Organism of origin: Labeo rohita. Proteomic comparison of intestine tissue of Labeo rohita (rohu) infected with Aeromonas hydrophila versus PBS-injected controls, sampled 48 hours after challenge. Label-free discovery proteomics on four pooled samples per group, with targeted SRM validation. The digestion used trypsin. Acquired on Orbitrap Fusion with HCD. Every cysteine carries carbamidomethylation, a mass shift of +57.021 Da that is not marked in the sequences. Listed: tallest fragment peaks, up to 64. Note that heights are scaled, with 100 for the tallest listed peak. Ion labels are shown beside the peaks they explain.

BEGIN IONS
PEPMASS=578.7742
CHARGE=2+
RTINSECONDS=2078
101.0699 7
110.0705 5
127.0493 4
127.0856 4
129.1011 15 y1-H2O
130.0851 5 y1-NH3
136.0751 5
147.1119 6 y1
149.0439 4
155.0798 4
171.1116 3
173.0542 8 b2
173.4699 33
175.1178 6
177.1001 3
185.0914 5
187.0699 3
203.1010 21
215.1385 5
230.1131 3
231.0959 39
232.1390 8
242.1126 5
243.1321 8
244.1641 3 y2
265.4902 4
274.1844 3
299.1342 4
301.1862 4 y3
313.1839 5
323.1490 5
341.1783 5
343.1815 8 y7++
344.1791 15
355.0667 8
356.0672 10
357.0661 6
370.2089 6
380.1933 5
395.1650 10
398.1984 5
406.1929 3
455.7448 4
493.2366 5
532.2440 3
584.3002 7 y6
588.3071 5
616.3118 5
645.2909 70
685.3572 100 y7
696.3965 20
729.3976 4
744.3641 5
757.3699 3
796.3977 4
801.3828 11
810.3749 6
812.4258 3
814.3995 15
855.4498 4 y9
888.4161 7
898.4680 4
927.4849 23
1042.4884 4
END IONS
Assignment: GDEGLTGPEGPK (high, 90%)
PTMs: none
Mass error: -6.0 ppm
Intensity explained: 26%
Bond coverage: 7 of 11
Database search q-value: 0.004
Order not fixed by the main ion series: G1-D2, G4-L5, G7-E9
Probable co-eluting peptide: TELEPGQEVR, 2+, precursor 579.29. Ions: 175.1178 = y1; 231.0959 = b2; 274.1844 = y2; 344.1791 = b3; 588.3071 = y5; 814.3995 = y7; 927.4849 = y8